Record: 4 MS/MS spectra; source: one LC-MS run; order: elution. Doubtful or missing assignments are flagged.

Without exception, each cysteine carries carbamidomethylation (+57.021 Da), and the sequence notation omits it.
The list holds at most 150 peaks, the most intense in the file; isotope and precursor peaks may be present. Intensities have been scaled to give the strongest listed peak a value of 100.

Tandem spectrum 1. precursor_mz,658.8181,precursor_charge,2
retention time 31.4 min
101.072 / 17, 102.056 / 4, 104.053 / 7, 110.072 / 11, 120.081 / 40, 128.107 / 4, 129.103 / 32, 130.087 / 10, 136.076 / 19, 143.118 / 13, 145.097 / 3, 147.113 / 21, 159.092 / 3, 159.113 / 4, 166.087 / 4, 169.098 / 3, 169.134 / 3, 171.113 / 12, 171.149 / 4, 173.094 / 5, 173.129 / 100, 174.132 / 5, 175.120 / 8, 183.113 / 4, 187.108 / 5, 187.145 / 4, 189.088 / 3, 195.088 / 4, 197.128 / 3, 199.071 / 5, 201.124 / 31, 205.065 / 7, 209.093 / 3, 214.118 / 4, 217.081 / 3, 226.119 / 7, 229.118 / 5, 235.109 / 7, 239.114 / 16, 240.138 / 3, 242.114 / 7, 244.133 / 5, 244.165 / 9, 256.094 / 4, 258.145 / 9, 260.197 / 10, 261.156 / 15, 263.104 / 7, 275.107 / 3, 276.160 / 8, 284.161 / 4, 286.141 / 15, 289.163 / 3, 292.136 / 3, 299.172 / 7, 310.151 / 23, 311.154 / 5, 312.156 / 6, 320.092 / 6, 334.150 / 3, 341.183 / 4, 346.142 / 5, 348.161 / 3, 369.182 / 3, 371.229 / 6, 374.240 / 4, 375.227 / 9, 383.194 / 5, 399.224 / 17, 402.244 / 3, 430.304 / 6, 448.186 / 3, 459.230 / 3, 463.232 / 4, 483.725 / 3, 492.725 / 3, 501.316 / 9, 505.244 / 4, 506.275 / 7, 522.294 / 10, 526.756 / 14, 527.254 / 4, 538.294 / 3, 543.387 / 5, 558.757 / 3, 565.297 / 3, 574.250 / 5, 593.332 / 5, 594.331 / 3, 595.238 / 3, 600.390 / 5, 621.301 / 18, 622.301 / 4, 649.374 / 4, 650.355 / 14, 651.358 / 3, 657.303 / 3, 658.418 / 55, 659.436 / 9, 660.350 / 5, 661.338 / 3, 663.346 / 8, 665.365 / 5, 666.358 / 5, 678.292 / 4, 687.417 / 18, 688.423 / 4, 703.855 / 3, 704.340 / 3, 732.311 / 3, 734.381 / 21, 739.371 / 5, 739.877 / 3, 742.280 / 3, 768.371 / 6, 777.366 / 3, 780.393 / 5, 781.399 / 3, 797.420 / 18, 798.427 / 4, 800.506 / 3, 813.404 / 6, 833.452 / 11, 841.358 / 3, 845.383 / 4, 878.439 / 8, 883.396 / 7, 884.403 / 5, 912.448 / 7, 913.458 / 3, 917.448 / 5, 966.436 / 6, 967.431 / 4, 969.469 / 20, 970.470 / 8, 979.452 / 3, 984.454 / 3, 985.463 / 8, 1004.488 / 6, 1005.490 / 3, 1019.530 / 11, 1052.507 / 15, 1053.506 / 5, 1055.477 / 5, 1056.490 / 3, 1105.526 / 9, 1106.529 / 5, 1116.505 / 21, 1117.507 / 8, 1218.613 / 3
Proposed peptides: not identified

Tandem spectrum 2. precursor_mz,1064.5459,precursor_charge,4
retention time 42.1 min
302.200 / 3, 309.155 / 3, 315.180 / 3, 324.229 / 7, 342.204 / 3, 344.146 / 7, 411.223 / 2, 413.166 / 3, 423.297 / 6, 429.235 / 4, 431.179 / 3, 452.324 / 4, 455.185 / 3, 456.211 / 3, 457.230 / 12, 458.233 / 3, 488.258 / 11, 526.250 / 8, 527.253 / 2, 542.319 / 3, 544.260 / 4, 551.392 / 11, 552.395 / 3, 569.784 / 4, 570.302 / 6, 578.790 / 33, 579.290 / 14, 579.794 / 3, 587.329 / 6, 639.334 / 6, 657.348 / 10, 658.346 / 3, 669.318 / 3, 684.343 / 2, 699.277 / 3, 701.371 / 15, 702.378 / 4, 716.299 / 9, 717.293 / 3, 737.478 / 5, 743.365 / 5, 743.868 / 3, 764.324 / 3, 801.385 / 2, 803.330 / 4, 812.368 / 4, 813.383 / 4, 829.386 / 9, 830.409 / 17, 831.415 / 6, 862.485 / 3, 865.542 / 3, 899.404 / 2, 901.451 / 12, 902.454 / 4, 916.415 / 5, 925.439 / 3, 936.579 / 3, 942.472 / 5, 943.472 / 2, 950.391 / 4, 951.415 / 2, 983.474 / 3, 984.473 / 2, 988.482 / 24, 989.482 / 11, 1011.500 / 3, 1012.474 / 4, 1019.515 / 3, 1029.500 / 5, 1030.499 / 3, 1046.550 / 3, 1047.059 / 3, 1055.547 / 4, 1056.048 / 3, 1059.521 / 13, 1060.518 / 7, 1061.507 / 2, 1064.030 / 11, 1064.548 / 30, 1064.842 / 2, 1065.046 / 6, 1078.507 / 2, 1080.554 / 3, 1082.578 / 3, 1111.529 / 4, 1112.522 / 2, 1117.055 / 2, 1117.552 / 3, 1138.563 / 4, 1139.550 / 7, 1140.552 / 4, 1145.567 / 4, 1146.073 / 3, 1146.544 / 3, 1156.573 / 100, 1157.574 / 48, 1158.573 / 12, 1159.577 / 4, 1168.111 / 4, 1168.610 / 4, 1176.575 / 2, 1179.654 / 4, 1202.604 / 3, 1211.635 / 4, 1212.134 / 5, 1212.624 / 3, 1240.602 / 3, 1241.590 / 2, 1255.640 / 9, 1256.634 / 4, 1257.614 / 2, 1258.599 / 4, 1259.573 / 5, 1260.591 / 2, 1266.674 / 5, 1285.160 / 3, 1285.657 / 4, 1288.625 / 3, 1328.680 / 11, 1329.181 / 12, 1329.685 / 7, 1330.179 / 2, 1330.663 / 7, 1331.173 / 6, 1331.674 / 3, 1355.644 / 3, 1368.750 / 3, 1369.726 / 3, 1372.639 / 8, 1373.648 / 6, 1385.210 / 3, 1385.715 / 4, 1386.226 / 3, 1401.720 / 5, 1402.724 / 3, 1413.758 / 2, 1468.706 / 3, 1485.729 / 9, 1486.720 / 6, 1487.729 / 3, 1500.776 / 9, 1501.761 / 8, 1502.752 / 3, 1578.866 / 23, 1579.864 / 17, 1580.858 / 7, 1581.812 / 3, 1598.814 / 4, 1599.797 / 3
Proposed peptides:
#1 ILDDLSPNDQFNLISFSGDAAQWKPLLVPASAENVNQAR at M+1 [good]
Modified residues: none | Theoretical neutral mass: 4253.1393 Da
Peak annotations: y4 at 488.258, y5 +V at 587.329, y6 +N at 701.371, y7 +E at 830.409, y8 +A at 901.451, y9 +S at 988.482, y10 +A at 1059.521, y11 +P at 1156.573, y11^2 at 578.790, y12 +V at 1255.640, y15 +PLL at 1578.866, y22^2 at 1168.111, y23^2 +S at 1211.635, y24^2 +F at 1285.160, y25^2 +S at 1328.680, y26^2 +I at 1385.210, b3 +ILD at 342.204, b4 +D at 457.230, b6 +LS at 657.348, b9 +PND at 983.474, b10 +Q at 1111.529, b11 +F at 1258.599, b12 +N at 1372.639, b13 +L at 1485.729, b14 +I at 1598.814, y5-NH3 at 570.302, y6-NH3 at 684.343, y7-NH3 at 813.383, y11-H2O at 1138.563, y11-NH3 at 1139.550, y11-H2O^2 at 569.784, b6-H2O at 639.334, b13-NH3 at 1468.706, a4 at 429.235, internal WK at 315.180, internal PLL at 324.229, internal LDD at 344.146, internal PLLV at 423.297, internal DDLS at 431.179, internal KPLL at 452.324, internal PASAE at 456.211, internal PNDQFN at 716.299, b4 iso1 at 458.233, y11^2 iso1 at 579.290, y11^2 iso2 at 579.794, b6 iso1 at 658.346, y6 iso1 at 702.378, y7 iso1 at 831.415, y8 iso1 at 902.454, b9 iso1 at 984.473, y9 iso1 at 989.482, y10 iso1 at 1060.518, y11-NH3 iso1 at 1140.552, y11 iso1 at 1157.574, y11 iso2 at 1158.573, y11 iso3 at 1159.577, y22^2 iso1 at 1168.610, y23^2 iso1 at 1212.134, y12 iso1 at 1256.634, y24^2 iso1 at 1285.657, y25^2 iso1 at 1329.181, y25^2 iso2 at 1329.685, y25^2 iso3 at 1330.179, b12 iso1 at 1373.648, y26^2 iso1 at 1385.715, y26^2 iso2 at 1386.226, b13 iso1 at 1486.720, b13 iso2 at 1487.729, y15 iso1 at 1579.864, y15 iso2 at 1580.858

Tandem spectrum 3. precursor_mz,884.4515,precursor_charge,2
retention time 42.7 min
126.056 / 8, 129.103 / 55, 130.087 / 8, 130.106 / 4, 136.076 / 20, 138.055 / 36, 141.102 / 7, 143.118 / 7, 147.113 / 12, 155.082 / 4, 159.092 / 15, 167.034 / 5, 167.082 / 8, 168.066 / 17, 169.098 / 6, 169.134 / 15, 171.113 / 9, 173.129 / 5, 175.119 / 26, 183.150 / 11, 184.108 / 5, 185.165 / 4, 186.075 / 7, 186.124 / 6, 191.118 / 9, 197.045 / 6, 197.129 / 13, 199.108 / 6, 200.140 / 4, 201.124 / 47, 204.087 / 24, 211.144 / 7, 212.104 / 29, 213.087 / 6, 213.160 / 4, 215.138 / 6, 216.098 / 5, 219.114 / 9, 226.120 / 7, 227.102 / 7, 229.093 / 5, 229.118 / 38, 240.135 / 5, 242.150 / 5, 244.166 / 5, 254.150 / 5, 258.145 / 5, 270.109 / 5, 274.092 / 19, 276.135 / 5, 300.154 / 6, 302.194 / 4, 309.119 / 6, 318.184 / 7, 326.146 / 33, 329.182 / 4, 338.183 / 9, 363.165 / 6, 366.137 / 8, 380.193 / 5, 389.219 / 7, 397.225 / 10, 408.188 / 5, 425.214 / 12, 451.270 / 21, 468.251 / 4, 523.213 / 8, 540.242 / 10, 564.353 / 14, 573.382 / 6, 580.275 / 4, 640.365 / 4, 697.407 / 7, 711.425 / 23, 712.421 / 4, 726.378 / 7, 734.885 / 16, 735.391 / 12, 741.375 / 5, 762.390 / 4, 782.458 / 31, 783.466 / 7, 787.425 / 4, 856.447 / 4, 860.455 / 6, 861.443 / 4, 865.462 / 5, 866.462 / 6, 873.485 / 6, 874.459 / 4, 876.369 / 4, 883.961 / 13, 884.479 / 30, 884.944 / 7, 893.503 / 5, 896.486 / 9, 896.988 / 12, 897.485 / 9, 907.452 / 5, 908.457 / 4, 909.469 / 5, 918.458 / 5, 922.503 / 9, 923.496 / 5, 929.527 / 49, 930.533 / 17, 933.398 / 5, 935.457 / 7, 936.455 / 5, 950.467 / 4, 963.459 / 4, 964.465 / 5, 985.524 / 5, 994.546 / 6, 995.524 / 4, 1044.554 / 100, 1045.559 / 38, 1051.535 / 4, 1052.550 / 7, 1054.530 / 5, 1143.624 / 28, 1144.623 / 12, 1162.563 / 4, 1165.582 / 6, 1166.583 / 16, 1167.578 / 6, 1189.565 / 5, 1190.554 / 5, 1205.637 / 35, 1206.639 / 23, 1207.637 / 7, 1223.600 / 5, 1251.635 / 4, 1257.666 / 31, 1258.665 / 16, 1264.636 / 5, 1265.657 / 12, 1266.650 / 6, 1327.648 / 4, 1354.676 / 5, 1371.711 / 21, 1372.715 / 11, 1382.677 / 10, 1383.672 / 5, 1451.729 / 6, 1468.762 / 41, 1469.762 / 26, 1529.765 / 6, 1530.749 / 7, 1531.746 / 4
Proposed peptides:
#1 DLAPNNVDFAFILYR [good]
Modified residues: none | Theoretical neutral mass: 1766.8992 Da
Peak annotations: y1 +R at 175.119, y2 +Y at 338.183, y3 +L at 451.270, y4 +I at 564.353, y5 +F at 711.425, y6 +A at 782.458, y7 +F at 929.527, y8 +D at 1044.554, y9 +V at 1143.624, y10 +N at 1257.666, y11 +N at 1371.711, y12 +P at 1468.762, y12^2 at 734.885, b2 +DL at 229.118, b3 +A at 300.154, y11-NH3 at 1354.676, y12-NH3 at 1451.729, y12-NH3^2 at 726.378, a2 at 201.124, internal AP-CO at 141.102, internal AP at 169.098, internal PN-CO at 184.108, internal FA-CO at 191.118, internal PN at 212.104, internal FA at 219.114, internal NN at 229.093, internal PNN at 326.146, internal PNNV at 425.214, internal PNNVD at 540.242, Y immonium at 136.076, y12^2 iso1 at 735.391, y6 iso1 at 783.466, y7 iso1 at 930.533, y8 iso1 at 1045.559, y9 iso1 at 1144.623, y10 iso1 at 1258.665, y11 iso1 at 1372.715, y12 iso1 at 1469.762

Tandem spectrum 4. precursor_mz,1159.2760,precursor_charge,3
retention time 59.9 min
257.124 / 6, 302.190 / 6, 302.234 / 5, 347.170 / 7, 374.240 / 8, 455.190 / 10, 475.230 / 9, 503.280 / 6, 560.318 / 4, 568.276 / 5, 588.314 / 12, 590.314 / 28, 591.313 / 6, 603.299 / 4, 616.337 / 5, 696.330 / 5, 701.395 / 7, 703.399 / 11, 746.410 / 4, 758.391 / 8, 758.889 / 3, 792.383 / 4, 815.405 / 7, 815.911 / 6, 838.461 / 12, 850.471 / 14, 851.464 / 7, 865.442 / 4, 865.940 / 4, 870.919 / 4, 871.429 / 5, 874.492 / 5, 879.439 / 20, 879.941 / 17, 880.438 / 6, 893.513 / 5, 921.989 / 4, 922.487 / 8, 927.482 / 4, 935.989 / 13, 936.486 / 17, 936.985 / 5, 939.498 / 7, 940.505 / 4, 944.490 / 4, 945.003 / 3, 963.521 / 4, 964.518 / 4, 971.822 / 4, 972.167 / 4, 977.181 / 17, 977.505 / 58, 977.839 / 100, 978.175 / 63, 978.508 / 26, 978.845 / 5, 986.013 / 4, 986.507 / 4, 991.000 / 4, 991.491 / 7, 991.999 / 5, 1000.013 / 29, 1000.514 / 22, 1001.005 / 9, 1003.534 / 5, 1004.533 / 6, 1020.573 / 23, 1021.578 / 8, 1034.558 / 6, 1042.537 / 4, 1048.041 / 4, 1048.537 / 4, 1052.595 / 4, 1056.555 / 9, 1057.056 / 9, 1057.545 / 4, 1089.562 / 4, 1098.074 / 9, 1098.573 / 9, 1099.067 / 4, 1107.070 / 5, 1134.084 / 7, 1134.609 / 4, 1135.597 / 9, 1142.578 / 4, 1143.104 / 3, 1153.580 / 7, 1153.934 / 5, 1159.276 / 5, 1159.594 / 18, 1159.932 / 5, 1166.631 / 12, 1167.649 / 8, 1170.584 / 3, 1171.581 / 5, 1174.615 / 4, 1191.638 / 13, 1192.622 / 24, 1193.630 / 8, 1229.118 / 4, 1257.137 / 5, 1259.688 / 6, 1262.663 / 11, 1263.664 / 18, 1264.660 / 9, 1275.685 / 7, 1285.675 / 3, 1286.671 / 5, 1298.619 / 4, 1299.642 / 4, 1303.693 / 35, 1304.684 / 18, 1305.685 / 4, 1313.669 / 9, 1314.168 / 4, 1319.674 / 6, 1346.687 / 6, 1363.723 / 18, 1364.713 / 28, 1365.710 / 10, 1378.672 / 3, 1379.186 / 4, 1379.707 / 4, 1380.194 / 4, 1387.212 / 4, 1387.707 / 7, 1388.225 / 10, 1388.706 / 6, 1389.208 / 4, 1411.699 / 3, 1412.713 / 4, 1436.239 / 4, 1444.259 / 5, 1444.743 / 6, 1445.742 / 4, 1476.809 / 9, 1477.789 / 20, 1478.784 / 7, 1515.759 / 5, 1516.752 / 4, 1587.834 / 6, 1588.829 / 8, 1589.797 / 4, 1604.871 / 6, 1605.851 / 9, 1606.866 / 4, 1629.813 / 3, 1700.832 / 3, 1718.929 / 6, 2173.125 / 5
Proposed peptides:
#1 AFQQLLHTLNHPDNQLQLTAGN(deam)GLFISENIK [firm]
Modified residues: deamidation on N22 | Theoretical neutral mass: 3474.7896 Da
Peak annotations: y3 +NIK at 374.240, y4 +E at 503.280, y5 +S at 590.314, y6 +I at 703.399, y7 +F at 850.471, y9 +GL at 1020.573, y10 +N(deam) at 1135.597, y11 +G at 1192.622, y12 +A at 1263.664, y13 +T at 1364.713, y14 +L at 1477.789, y15 +Q at 1605.851, y16 +L at 1718.929, y20 at 2173.125, y24^2 at 1319.674, y26^2 +LH at 1444.743, b3 +AFQ at 347.170, b4 +Q at 475.230, b5 +L at 588.314, b6 +L at 701.395, b7 +H at 838.461, b8 +T at 939.498, b9 +L at 1052.595, b10 +N at 1166.631, b11 +H at 1303.693, b13 +PD at 1515.759, b13^2 at 758.391, b14 +N at 1629.813, b14^2 at 815.405, b15^2 +Q at 879.439, b16^2 +L at 935.989, b17^2 +Q at 1000.013, b18^2 +L at 1056.555, b19^2 +T at 1107.070, b20^2 +A at 1142.578, b23^2 +GN(deam)G at 1257.137, b24^2 +L at 1313.669, b25^2 +F at 1387.212, y9-NH3 at 1003.534, y11-H2O at 1174.615, y13-H2O at 1346.687, y15-H2O at 1587.834, y15-NH3 at 1588.829, y25-NH3^2 at 1379.707, y26-NH3^2 at 1436.239, b8-NH3 at 922.487, b9-H2O at 1034.558, b11-H2O at 1285.675, b11-NH3 at 1286.671, b15-NH3^2 at 870.919, b16-NH3^2 at 927.482, b17-H2O^2 at 991.000, b17-NH3^2 at 991.491, b18-NH3^2 at 1048.041, b19-H2O^2 at 1098.074, b20-NH3^2 at 1134.084, b25-NH3^2 at 1378.672, a5 at 560.318, p-NH3^3 at 1153.580, p^3 at 1159.276, internal QQ at 257.124, internal PDNQ at 455.190, internal PDNQL at 568.276, internal PDNQLQ at 696.330, y5 iso1 at 591.313, b13^2 iso1 at 758.889, b14^2 iso1 at 815.911, b15-NH3^2 iso1 at 871.429, b15^2 iso1 at 879.941, b15^2 iso2 at 880.438, b16^2 iso1 at 936.486, b16^2 iso2 at 936.985, b8 iso1 at 940.505, b17-NH3^2 iso1 at 991.999, b17^2 iso1 at 1000.514, y9-NH3 iso1 at 1004.533, y9 iso1 at 1021.578, b18-NH3^2 iso1 at 1048.537, b18^2 iso1 at 1057.056, b19-H2O^2 iso1 at 1098.573, b19-H2O^2 iso2 at 1099.067, y11 iso1 at 1193.630, y12 iso1 at 1264.660, b24^2 iso1 at 1314.168, y13 iso1 at 1365.710, b25-NH3^2 iso1 at 1379.186, b25^2 iso1 at 1387.707, y14 iso1 at 1478.784, b13 iso1 at 1516.752, y15 iso1 at 1606.866

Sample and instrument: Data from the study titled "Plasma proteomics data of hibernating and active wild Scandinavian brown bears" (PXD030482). organism=Ursus arctos arctos. Plasma proteomics of wild subadult Scandinavian brown bears sampled during hibernation (winter) and in the active state (summer). Paired winter and summer samples from the same bears allow identification of proteins linked to hibernation physiology. EDTA plasma denatured with deoxycholate, reduced, alkylated, 50K MWCO filtration, permeate trypsin digested, StageTip desalted; nanoLC (C18, 60 min gradient) Q Exactive HF, data-dependent top-20 HCD, positive mode. Recorded for this sample: material: blood plasma (EDTA); extract: 50K MWCO filter permeate. Proteolysis: trypsin. Instrument used: Q Exactive HF. Fragmentation used: HCD.